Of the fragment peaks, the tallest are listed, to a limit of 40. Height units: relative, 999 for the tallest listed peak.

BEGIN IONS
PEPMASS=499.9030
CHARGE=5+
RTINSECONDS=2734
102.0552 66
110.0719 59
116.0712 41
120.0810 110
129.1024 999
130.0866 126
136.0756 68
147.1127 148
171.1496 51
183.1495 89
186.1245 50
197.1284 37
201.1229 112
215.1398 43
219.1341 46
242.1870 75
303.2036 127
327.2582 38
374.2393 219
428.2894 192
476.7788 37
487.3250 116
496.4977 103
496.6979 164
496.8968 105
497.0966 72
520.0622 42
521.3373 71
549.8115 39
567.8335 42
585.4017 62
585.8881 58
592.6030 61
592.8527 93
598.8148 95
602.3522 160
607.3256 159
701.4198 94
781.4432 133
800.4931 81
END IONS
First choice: KVGKADKEIEDLKIKVVDLAGVK, probability 0.90
Modified residues: none; Molecular formula: C112H199N29O34; Precursor error: +2.1 ppm; Explained intensity: 71%; Cleavages seen: 10 of 22; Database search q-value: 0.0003; Precursor neutral mass: 2494.479 Da
Fragment assignments:
* 102.0552 = imm(E)
* 129.1024 = y1-H2O
* 130.0866 = y1-NH3
* 147.1127 = y1
* 303.2036 = y3
* 374.2393 = y4
* 428.2894 = y12 3+
* 476.7788 = b9-NH3 2+
* 487.3250 = y5
* 496.4977 = prec-NH3 5+
* 496.6979 = prec-NH3 5+ iso1
* 496.8968 = prec-NH3 5+ iso2
* 497.0966 = prec-NH3 5+ iso3
* 521.3373 = y10 2+
* 549.8115 = b10 2+
* 598.8148 = b11-NH3 2+
* 602.3522 = y6
* 607.3256 = b11 2+
* 701.4198 = y7
* 800.4931 = y8

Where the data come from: Sample: Siniperca chuatsi. Experimental condition: material: fermented fish (Chouguiyu); treatment: spontaneous fermentation; time: 8 days fermentation; extract: peptide extract (0.01 M HCl, ethanol deproteinised). These are peptides measured without any protease digest. Peptides were fragmented with HCD and the spectra were recorded on Q Exactive HF.